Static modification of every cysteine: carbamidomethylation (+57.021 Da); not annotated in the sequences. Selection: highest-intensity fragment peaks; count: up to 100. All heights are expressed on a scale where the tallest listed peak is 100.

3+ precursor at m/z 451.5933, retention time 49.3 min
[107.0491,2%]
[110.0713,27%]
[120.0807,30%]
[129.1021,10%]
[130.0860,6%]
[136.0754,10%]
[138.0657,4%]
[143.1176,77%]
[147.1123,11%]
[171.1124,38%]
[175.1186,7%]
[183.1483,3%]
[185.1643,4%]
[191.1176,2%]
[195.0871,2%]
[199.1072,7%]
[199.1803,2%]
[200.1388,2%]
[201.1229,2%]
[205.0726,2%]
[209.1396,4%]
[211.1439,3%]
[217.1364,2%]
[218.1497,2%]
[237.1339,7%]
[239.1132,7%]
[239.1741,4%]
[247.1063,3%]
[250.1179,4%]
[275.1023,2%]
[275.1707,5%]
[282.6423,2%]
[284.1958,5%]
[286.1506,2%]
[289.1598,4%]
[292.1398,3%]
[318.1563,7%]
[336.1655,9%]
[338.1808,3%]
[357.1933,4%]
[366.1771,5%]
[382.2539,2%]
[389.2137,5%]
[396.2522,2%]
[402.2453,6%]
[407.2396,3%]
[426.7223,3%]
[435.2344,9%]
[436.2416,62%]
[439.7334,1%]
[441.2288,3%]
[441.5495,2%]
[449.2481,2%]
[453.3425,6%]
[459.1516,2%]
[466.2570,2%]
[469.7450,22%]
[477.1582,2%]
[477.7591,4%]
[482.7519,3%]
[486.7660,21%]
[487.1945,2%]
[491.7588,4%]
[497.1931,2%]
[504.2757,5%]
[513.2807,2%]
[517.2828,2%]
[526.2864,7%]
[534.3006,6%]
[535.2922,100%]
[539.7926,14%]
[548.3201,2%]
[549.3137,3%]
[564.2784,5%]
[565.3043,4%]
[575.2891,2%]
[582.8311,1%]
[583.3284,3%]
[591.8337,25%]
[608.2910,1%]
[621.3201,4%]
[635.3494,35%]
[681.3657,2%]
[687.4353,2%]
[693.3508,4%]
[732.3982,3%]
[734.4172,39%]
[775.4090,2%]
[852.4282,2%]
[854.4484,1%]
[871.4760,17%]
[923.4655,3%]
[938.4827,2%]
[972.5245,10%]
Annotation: -
Interpretation: no reliable match
Precursor neutral mass: 1351.758 Da

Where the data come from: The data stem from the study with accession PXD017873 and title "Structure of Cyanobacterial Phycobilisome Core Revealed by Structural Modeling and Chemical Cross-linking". Sample species: Synechocystis sp. PCC 6803 substr. GT-S. Sample details: treatment: BS3 chemical cross-linking. Digest: trypsin. Run on Q Exactive HF.